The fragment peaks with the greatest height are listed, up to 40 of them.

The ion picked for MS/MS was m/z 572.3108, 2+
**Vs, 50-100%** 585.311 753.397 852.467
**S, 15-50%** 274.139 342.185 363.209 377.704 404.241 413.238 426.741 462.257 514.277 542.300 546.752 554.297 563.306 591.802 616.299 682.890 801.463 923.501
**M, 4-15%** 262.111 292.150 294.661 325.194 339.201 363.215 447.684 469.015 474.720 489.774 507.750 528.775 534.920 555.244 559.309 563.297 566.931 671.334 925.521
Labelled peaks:
m/z 292.150: y3
m/z 462.257: y5
m/z 559.309: y6
m/z 514.277: b4
m/z 585.311: b5
m/z 753.397: b7
m/z 852.467: b8
m/z 426.741: b8++
m/z 923.501: b9
m/z 274.139: y3-H2O
m/z 563.306: parent-H2O++
m/z 339.201: APAV internal
Candidates: {"QRTQAPAVATT": 0.99}
Elemental formula: C47H82N16O17
Monoisotopic mass: 1142.6044 Da
Error: +2.3 ppm
Matched intensity: 52%
Bonds covered: 6 of 10
Source protein: Small ribosomal subunit protein uS5 (Rps2, P25444)
Protein positions: 283-293
Species: Mus musculus
Order taken from the database: Q1-Q4

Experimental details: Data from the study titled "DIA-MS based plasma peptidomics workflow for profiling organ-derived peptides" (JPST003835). In terms of species, the sample is from Mus musculus. The sample: material: pancreas; extract: endogenous peptide extract. Measurement was carried out with no protease digestion. Recorded on timsTOF HT.